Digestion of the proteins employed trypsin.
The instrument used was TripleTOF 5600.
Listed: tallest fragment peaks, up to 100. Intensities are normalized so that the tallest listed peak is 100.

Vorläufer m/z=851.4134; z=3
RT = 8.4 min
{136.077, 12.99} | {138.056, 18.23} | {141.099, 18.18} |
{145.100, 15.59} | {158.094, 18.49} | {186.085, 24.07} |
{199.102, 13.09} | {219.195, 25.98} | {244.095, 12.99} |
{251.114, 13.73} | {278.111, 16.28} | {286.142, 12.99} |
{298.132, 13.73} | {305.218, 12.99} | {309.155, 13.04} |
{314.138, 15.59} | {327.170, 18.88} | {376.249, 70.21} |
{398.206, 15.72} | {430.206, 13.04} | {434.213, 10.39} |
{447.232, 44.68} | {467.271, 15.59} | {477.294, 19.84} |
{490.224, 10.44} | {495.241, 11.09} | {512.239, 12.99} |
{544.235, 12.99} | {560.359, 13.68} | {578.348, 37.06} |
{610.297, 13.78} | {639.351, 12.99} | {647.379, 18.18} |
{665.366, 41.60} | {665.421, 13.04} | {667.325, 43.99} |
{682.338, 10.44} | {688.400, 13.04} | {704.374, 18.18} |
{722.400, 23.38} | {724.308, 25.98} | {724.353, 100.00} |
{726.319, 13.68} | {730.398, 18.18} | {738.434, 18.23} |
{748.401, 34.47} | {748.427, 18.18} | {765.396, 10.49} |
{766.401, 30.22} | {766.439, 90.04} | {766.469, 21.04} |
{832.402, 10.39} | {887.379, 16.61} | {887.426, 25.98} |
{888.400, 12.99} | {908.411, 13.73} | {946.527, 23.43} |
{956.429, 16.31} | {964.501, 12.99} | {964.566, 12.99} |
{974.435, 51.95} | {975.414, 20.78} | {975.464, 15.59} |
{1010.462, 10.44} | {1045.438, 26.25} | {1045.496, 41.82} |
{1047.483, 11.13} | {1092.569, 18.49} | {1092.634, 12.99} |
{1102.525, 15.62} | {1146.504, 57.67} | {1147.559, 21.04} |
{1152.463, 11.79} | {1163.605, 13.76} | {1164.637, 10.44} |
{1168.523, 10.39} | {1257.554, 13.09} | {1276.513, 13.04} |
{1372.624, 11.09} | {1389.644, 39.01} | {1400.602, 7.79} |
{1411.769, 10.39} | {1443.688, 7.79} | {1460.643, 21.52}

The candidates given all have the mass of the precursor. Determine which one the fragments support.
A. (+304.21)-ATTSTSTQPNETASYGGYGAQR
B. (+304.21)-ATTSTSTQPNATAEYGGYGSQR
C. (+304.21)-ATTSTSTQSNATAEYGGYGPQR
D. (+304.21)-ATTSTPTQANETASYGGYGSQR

Candidate D: (+304.21)-ATTSTPTQANETASYGGYGSQR. The matched b and y ions number 5 for A, 9 for B, 5 for C and 13 for D.

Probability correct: 0.99
Marked peaks:
447.23 → y4
610.30 → y5 +Y
667.33 → y6 +G
974.44 → y9 +SYG
1146.50 → y11 +TA
1460.64 → y14 +ANE
376.25 → b1 +(+304.21)-A
477.29 → b2 +T
578.35 → b3 +T
665.37 → b4 +S
766.44 → b5 +T
1092.57 → b8 +PTQ
1163.61 → b9 +A
158.09 → y1-NH3
430.21 → y4-NH3
956.43 → y9-H2O
1257.55 → y12-H2O
647.38 → b4-H2O
748.40 → b5-H2O
946.53 → b7-H2O
738.43 → a5
286.14 → internal-STP
309.16 → internal-PTQ-H2O
327.17 → internal-PTQ
398.21 → internal-PTQA
136.08 → Imm-Y